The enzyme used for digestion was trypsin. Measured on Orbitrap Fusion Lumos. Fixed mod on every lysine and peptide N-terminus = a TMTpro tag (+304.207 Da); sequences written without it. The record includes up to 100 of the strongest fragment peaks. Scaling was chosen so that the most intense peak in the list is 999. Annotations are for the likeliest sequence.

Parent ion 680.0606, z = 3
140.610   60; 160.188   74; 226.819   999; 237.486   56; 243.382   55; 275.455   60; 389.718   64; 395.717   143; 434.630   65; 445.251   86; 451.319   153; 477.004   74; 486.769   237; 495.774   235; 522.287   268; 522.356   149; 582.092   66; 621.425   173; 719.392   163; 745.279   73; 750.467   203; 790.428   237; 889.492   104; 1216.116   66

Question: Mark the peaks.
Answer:
| m/z | ion |
|---|---|
| 451.32 | y1 |
| 522.36 | y2 |
| 621.43 | y3 |
| 719.39 | b4 |
| 750.47 | y4 |
| 790.43 | b5 |
| 889.49 | b6 |

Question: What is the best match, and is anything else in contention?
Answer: {"DIADAVTAAGVEVAK": "99%"}

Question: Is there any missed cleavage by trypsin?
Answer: Missed sites: 0.

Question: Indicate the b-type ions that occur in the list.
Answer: b4, b5 and b6.

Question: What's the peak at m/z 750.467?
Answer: Ion y4 is the peak at m/z 750.467: the last 4 residues (EVAK), charge 1+.

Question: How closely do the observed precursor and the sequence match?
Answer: Compared with the calculated m/z (680.0607), the error amounts to -0.2 ppm.